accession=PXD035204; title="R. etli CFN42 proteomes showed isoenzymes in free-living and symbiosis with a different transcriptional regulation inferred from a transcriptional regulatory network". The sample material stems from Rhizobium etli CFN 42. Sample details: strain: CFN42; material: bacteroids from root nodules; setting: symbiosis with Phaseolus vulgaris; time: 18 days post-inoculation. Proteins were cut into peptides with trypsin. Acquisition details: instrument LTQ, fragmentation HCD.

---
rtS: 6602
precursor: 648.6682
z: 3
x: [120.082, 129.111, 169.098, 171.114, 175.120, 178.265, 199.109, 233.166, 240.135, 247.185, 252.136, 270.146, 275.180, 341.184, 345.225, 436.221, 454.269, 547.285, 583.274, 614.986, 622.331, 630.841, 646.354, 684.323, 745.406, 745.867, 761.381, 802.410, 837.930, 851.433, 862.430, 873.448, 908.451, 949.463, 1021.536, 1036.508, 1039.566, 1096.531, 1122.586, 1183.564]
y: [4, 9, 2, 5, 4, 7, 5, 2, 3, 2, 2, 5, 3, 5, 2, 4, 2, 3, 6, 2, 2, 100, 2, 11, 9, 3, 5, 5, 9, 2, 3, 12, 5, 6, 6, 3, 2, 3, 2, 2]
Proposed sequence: TPAALDDPRVETFGEAVR (confidence 90%)
Precursor mass error: +4.1 ppm | Explained intensity: 72% | From protein: Alkaline phosphatase protein (phoA, Q2K2U4) | Location: 209-226 | Protein's organism: Rhizobium etli | Precursor neutral mass: 1942.983 Da | Order not shown by the fragments: P8-V10, E11-E15, A16-V17
Fragment assignments:
120.082 → imm(F)
169.098 → int PA
171.114 → a2
175.120 → y1
199.109 → b2
240.135 → int PAA
252.136 → b3-H2O
270.146 → b3
341.184 → b4
345.225 → y3
454.269 → b5
583.274 → int PAALDD
614.986 → y17(3+)
622.331 → y11-NH3(2+)
630.841 → y11(2+)
684.323 → b7
745.867 → y13(2+)
802.410 → y14(2+)
837.930 → y15(2+)
873.448 → y16(2+)
908.451 → y8